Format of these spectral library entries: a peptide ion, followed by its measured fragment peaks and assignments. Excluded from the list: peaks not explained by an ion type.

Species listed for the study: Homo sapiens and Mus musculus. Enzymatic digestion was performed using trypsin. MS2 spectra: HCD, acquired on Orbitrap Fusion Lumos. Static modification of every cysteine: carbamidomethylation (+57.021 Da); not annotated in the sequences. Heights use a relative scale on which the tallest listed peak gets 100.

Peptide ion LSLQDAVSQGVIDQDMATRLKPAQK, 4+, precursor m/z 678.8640
173.13: 10 a2
201.12: 12 b2
296.20: 6 b3-H2O
443.26: 29 y4
538.96: 6 y14(3+)
539.29: 9 y14(3+) iso1
557.29: 8 b5
628.33: 21 b6
629.85: 6 y11(2+)
693.88: 20 y12(2+)
727.40: 13 b7
742.89: 7 y13-NH3(2+)
751.39: 55 y13(2+)
751.90: 55 y13(2+) iso1
798.93: 6 y14-H2O(2+)
807.94: 78 y14(2+)
808.44: 100 y14(2+) iso1
857.47: 14 y15(2+)
885.98: 54 y16(2+)
950.01: 7 y17(2+)
950.51: 11 y17(2+) iso1
993.53: 21 y18(2+)
994.03: 31 y18(2+) iso1
999.51: 17 b10
Confidence: very high

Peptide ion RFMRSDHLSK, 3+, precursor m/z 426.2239
147.11: 23 y1
216.13: 11 y2-H2O
223.16: 3 int. HL-CO
234.15: 26 y2
251.15: 6 int. HL
296.16: 3 b4(2+)
347.23: 4 y3
388.68: 6 b6-NH3(2+)
397.19: 100 b6(2+)
420.22: 10 p-H2O(3+)
435.22: 2 b3
456.72: 9 b7-H2O(2+)
457.21: 13 b7-NH3(2+)
465.72: 72 b7(2+)
484.29: 5 y4
513.26: 3 b8-H2O(2+)
513.75: 4 b8-NH3(2+)
522.26: 19 b8(2+)
551.78: 11 y9-H2O(2+)
556.77: 14 b9-H2O(2+)
565.78: 22 b9(2+)
574.29: 4 b4-NH3
776.35: 7 b6-NH3
793.38: 7 b6
913.41: 3 b7-NH3
Confidence: very high